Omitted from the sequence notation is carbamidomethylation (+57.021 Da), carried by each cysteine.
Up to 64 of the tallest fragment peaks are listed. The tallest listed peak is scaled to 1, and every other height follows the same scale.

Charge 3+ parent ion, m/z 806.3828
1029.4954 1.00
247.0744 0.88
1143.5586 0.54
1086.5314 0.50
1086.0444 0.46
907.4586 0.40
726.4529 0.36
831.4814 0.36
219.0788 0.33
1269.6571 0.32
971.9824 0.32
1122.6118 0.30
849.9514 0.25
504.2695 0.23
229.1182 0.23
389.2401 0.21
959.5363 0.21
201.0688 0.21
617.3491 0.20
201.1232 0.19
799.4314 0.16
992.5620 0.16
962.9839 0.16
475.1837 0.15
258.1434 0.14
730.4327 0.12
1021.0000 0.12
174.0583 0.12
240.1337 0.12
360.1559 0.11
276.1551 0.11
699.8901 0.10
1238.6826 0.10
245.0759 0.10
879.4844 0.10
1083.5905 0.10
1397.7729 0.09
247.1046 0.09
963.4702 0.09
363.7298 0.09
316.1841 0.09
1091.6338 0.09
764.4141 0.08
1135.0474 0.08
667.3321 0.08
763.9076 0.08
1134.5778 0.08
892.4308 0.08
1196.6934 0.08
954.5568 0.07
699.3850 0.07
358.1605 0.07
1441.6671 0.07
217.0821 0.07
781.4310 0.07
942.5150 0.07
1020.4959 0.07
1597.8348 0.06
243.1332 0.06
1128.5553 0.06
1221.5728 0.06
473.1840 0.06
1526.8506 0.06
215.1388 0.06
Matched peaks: 276.1551 [y2], 389.2401 [y3], 504.2695 [y4], 617.3491 [y5], 730.4327 [y6], 831.4814 [y7], 959.5363 [y8], 1122.6118 [y9], 1269.6571 [y10], 1397.7729 [y11], 699.3850 [y11^2+], 763.9076 [y12^2+], 1597.8348 [y13], 799.4314 [y13^2+], 849.9514 [y14^2+], 907.4586 [y15^2+], 971.9824 [y16^2+], 1029.4954 [y17^2+], 1086.0444 [y18^2+], 1143.5586 [y19^2+], 247.0744 [b2], 360.1559 [b3], 475.1837 [b4], 258.1434 [y2-H2O], 942.5150 [y8-NH3], 962.9839 [y16-H2O^2+], 963.4702 [y16-NH3^2+], 1020.4959 [y17-H2O^2+], 1021.0000 [y17-NH3^2+], 1135.0474 [y19-NH3^2+], 219.0788 [a2], 201.1232 [int. DI-CO], 215.1388 [int. TL], 217.0821 [int. DT], 229.1182 [int. DI], 243.1332 [int. LE], 245.0759 [int. DE], 358.1605 [int. IDE], 473.1840 [int. DIDE], 699.8901 [y11^2+ iso1], 764.4141 [y12^2+ iso1]
Candidate sequences: {"MDIDEDTAEKFYQTLLDLEK": "99%"}
Modifications: none; Molecular formula: C106H165N23O39S; Theoretical neutral mass: 2416.1356 Da; Precursor mass error: -3.7 ppm; Matched intensity: 76%; Cleavages seen: 18 of 19; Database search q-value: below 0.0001; Protein: 3-keto-steroid reductase/17-beta-hydroxysteroid dehydrogenase 7 (Hsd17b7, A0A8C2LZB1); Observed mass: 2416.127 Da; Order not shown by the fragments: E19-K20

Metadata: Organism(s): Cricetulus griseus. Sample details: strain: CHO-K1 (monoclonal antibody producing); material: cells; medium: SFM-II; treatment: temperature shift to 31 °C. Protease: trypsin. Instrument: Orbitrap Eclipse; fragmentation: HCD.